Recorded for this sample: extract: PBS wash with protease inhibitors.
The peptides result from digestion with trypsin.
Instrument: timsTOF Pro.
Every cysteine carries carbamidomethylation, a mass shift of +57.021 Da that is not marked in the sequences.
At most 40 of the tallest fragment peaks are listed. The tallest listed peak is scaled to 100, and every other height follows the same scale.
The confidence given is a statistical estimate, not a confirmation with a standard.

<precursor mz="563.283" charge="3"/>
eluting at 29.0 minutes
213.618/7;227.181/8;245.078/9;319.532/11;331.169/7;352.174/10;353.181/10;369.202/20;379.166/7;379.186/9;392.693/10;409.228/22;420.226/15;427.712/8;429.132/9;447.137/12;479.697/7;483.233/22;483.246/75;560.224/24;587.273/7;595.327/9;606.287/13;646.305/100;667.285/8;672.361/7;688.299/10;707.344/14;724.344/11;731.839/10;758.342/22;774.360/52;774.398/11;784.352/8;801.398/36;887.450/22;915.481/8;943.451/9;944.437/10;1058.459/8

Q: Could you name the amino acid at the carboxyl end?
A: That is arginine (R).

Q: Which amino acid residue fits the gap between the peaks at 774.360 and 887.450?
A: It works out to 113.090, which fits leucine or isoleucine (L/I) (residue mass 113.084).

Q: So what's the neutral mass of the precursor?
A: Result 1686.827 Da; calc: (m/z − 1.00728) × 3.

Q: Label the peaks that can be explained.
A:
369.202	y_3 +HGR
213.618	y_4++ +G
483.246	y_5 +G
646.305	y_6 +Y
774.360	y_7 +Q
887.450	y_8 +I
667.285	y_12++
672.361	b_6
801.398	b_7 +E
352.174	y_3-NH3
379.166	y_7-NH3++
392.693	b_7-NH3++
245.078	int. DE
447.137	int. DSDE

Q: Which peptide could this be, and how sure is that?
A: IKLDSDEIQYGGHGR, high, 99%

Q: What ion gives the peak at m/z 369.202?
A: At m/z 369.202 the ion is y_3, which denotes the last 3 residues (HGR), charge 1+.

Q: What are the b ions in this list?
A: b6 and b7.

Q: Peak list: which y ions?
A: y3, y4, y5, y6, y7, y8 and y12.